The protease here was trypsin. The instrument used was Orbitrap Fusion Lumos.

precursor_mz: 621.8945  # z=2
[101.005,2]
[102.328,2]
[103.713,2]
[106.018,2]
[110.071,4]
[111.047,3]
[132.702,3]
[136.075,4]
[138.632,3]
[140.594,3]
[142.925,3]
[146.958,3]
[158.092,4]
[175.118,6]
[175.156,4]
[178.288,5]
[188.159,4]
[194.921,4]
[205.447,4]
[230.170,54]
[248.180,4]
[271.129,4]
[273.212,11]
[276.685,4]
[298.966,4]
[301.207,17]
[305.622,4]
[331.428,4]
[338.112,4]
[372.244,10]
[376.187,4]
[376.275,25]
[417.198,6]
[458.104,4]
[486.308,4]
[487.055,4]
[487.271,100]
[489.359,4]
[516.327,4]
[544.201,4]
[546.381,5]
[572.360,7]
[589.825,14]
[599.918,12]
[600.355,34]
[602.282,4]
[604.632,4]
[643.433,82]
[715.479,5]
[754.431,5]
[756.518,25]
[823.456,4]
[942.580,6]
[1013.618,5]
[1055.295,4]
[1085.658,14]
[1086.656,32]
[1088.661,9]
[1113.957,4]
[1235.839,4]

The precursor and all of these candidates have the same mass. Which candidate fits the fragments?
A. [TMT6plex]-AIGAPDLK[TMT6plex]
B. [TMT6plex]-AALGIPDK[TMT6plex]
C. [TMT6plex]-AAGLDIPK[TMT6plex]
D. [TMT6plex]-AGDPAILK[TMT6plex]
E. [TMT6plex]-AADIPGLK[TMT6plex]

Pick E, [TMT6plex]-AADIPGLK[TMT6plex].

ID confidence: 99%
Fragment annotation: 487.271 -> b3, 643.433 -> y4, 230.170 -> intact tag, 600.355 -> b4, 756.518 -> y5, 376.275 -> y1, 301.207 -> b1, 273.212 -> a1, 372.244 -> b2, 572.360 -> a4, 942.580 -> y7, 546.381 -> y3, 754.431 -> b6, 489.359 -> y2